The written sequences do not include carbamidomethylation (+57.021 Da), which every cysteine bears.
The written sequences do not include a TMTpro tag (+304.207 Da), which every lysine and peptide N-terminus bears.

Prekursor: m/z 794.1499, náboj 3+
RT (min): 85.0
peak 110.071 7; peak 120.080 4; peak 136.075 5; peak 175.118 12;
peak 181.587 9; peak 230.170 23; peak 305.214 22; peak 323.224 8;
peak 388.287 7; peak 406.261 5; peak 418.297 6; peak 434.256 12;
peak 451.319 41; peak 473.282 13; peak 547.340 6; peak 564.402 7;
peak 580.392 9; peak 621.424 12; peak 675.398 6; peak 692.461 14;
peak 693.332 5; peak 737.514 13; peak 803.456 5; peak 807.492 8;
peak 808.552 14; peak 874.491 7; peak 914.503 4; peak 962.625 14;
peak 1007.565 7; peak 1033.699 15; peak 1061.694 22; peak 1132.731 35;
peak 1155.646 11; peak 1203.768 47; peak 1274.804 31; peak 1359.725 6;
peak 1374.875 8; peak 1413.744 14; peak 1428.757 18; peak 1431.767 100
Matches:
#1 KAPGVAAAVAEDAGLK, probability 99%
Modifications: only the fixed ones
Elemental formula: C88[13C]21H185N21[15N]6O30
Monoisotopic mass: 2379.4307 Da
Error: -1.2 ppm
Matched intensity: 49%
Bond coverage: 13 of 15
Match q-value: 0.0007
Protein's organism: Mus musculus
Measured neutral mass: 2379.428 Da
Residues the ladder does not order: P3-G4, A10-E11
Interpreted peaks: 451.32 -> y1, 564.40 -> y2, 621.42 -> y3, 692.46 -> y4, 807.49 -> y5, 1007.57 -> y7, 737.51 -> b1, 808.55 -> b2, 962.63 -> b4, 1061.69 -> b5, 1132.73 -> b6, 1203.77 -> b7, 1274.80 -> b8, 1033.70 -> a5, 305.21 -> intact tag

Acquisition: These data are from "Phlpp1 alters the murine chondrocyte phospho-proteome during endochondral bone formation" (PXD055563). The material is from Mus musculus. The peptides result from digestion with trypsin. Measured on Orbitrap Fusion Lumos.